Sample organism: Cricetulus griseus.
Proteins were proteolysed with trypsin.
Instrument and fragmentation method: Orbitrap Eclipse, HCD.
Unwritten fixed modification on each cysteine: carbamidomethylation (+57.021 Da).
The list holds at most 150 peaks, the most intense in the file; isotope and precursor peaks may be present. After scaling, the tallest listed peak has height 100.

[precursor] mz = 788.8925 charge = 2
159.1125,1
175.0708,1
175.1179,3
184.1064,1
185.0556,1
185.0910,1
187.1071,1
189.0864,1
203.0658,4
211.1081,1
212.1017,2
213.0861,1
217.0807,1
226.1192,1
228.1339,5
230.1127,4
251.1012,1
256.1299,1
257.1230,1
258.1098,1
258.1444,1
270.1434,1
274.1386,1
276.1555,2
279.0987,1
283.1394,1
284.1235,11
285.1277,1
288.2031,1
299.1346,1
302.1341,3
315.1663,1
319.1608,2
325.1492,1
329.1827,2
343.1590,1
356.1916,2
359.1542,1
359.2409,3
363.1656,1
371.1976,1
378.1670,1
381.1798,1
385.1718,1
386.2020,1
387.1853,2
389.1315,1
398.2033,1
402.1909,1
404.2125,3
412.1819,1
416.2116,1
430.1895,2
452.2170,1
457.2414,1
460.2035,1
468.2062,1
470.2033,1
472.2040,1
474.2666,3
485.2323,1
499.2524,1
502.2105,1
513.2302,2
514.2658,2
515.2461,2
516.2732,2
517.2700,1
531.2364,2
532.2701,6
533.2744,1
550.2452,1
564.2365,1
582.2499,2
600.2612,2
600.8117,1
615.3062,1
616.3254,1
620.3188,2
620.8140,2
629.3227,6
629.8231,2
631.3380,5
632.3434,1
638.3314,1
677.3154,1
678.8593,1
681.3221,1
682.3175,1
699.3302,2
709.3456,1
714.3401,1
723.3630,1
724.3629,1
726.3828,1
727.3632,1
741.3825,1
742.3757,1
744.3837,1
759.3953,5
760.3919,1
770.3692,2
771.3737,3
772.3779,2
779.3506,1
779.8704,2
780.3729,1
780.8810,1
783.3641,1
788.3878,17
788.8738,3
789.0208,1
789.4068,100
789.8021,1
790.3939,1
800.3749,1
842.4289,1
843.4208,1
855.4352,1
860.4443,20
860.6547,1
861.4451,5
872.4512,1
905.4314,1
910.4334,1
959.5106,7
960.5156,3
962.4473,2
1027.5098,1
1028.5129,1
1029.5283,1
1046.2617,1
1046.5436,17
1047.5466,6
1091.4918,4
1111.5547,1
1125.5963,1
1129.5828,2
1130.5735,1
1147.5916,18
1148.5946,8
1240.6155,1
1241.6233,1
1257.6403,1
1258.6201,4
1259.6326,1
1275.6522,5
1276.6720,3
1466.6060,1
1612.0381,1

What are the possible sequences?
{"DSVQTSVTQVQQEK": "99%"}

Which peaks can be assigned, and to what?
159.1125 internal SV-CO | 175.0708 a(2) | 185.0556 b(2)-H2O | 187.1071 internal SV | 189.0864 internal TS | 203.0658 b(2) | 212.1017 internal QT-H2O | 228.1339 internal VQ | 230.1127 internal QT | 257.1230 internal QQ | 258.1098 internal QE | 258.1444 y(2)-H2O | 274.1386 a(3) | 276.1555 y(2) | 284.1235 b(3)-H2O | 285.1277 b(3)-H2O 13C | 302.1341 b(3) | 315.1663 internal SVQ | 329.1827 internal VQT | 356.1916 internal QVQ | 386.2020 y(3)-H2O | 387.1853 y(3)-NH3 | 404.2125 y(3) | 412.1819 b(4)-H2O | 416.2116 internal SVQT | 430.1895 b(4) | 457.2414 internal TQVQ | 485.2323 internal VQQE | 513.2302 b(5)-H2O | 514.2658 y(4)-H2O | 515.2461 y(4)-NH3 | 531.2364 b(5) | 532.2701 y(4) | 533.2744 y(4) 13C | 600.2612 b(6)-H2O | 629.3227 y(11)-H2O²⁺ | 629.8231 y(11)-H2O²⁺ 13C | 631.3380 y(5) | 632.3434 y(5) 13C | 638.3314 y(11)²⁺ | 678.8593 y(12)-H2O²⁺ | 699.3302 b(7)-H2O | 741.3825 y(6)-H2O | 742.3757 y(6)-NH3 | 759.3953 y(6) | 760.3919 y(6) 13C | 800.3749 b(8)-H2O | 842.4289 y(7)-H2O | 843.4208 y(7)-NH3 | 860.4443 y(7) | 861.4451 y(7) 13C | 959.5106 y(8) | 960.5156 y(8) 13C | 1027.5098 b(10)-H2O | 1028.5129 b(10)-H2O 13C | 1046.5436 y(9) | 1047.5466 y(9) 13C | 1129.5828 y(10)-H2O | 1147.5916 y(10) | 1148.5946 y(10) 13C | 1257.6403 y(11)-H2O | 1258.6201 y(11)-NH3 | 1259.6326 y(11)-NH3 13C | 1275.6522 y(11)
Probable second peptide in the scan: SEDGVEGDLGETQSR (2+, m/z 789.85): 175.1179 y(1) | 217.0807 b(2) | 389.1315 b(4) | 677.3154 y(6) | 905.4314 y(8) | 962.4473 y(9) | 1091.4918 y(10)